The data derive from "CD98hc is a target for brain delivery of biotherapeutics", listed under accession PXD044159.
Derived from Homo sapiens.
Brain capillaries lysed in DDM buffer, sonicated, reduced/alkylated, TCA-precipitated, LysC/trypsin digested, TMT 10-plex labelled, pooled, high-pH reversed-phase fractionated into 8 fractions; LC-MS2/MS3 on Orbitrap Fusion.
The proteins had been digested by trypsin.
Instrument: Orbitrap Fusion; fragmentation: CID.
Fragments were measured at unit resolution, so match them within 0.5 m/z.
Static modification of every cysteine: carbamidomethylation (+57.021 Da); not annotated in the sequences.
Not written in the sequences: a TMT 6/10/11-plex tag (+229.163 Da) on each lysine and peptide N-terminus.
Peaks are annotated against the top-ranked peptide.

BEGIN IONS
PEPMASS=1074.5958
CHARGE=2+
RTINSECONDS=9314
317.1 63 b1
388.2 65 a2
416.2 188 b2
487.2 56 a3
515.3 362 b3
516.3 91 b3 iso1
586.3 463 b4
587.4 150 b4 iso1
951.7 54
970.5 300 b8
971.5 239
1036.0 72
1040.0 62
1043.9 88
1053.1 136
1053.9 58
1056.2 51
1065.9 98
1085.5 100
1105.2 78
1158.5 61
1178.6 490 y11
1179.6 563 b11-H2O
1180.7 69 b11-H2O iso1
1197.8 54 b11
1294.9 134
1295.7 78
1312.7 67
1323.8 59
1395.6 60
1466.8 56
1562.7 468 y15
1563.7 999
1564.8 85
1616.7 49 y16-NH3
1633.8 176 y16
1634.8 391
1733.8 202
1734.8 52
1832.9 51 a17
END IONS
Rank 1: SVVAPATDGGLNLTSTFLR
Probability correct: 90%
Mods: only the fixed ones | Mass error: -0.9 ppm | Matched intensity: 53% | Bond coverage: 6 of 18 | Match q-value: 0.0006 | Source protein: Prostaglandin-H2 D-isomerase (PTGDS, P41222) | Observed mass: 2147.177 Da